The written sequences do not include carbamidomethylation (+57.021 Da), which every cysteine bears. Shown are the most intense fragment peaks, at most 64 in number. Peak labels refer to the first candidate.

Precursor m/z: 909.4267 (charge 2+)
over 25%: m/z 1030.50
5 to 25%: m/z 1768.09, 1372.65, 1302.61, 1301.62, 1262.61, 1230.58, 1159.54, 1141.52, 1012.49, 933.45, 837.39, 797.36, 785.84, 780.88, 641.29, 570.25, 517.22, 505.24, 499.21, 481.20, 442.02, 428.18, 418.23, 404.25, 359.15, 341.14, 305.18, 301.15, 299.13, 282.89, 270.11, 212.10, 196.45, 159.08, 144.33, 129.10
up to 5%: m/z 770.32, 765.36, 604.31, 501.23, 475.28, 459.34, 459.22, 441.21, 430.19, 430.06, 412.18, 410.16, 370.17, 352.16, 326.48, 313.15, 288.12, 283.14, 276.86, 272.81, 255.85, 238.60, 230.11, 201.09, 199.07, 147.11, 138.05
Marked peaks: {"y1 +K": 147.11, "y7": 765.36, "y9 +PA": 933.45, "y10 +P": 1030.50, "y11 +E": 1159.54, "y12 +A": 1230.58, "y13 +A": 1301.62, "y14 +A": 1372.65, "b3 +ESA": 288.12, "b4 +A": 359.15, "b6 +SA": 517.22, "y1-H2O": 129.10, "y10-H2O": 1012.49, "y11-H2O": 1141.52, "b2-H2O": 199.07, "b3-H2O": 270.11, "b4-H2O": 341.14, "b5-H2O": 428.18, "b6-H2O": 499.21, "b7-H2O": 570.25, "b8-H2O": 641.29, "b9-H2O": 770.32, "int(SA)": 159.08, "int(AE)": 201.09, "int(SAA-H2O)": 212.10, "int(SAA)": 230.11, "int(AASA)": 301.15}
First choice: ESAASAAAEPPASESEVSK
ID confidence: high
Mods: none
Error: +3.4 ppm
Bonds covered: 10 of 18
From protein: RING-type domain-containing protein (scaf11, A0A671VV26)
Organism: Sparus aurata
Observed mass: 1816.839 Da
Order not shown by the fragments: E1-A3, P11-A12, S13-S18

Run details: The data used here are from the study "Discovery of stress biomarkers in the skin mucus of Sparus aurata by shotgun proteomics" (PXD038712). Sampled organism(s): Sparus aurata. The sample: material: skin mucus; treatment: repeated net-handling. Digestion was done with trypsin. These spectra were measured on Q Exactive.